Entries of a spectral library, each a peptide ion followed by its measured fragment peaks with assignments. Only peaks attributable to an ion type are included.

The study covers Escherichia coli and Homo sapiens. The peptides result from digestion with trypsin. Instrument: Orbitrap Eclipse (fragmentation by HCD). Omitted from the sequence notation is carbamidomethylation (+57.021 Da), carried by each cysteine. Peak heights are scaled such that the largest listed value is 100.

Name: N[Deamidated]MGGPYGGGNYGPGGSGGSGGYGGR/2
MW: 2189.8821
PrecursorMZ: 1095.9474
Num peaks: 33
175.118 7 y1
212.103 5 int(GGP)
232.140 7 y2
289.161 17 y3
318.144 6 int(GPY)
361.116 6 b4
375.166 5 int(GGPY)
432.188 5 int(NYGP)
452.225 5 y4
509.246 8 y5
546.230 6 int(PYGGGN)
566.268 14 y6
653.299 9 y7
710.320 8 y8
767.343 22 y9
854.375 13 y10
911.397 16 y11
915.893 22 y21++
944.404 8 y22++
968.416 13 y12
972.912 5 y23++
1065.470 77 y13
1069.404 8 b11
1086.944 5 precursor-H2O++
1104.479 5 y14-H2O
1122.491 100 y14
1285.554 35 y15
1399.597 15 y16
1456.618 19 y17
1513.641 26 y18
1553.639 6 y19-NH3
1570.662 41 y19
1733.726 5 y20
Match confidence: 0.98

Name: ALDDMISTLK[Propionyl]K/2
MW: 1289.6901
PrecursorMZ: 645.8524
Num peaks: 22
104.053 7 Imm-M
129.102 10 y1-H2O
147.113 14 y1
157.133 100 a2
185.128 45 b2
201.123 13 int(IS)
229.118 12 int(LD)
300.156 18 b3
331.234 44 y2
344.145 11 int(LDD)
362.102 16 int(DDM)
415.183 20 b4
444.318 14 y3
475.186 9 int(LDDM)
486.293 8 int(STLK[Propionyl])
545.366 16 y4
546.223 15 b5
632.398 83 y5
745.482 54 y6
876.521 23 y7
991.547 26 y8
1106.573 72 y9
Match confidence: 0.90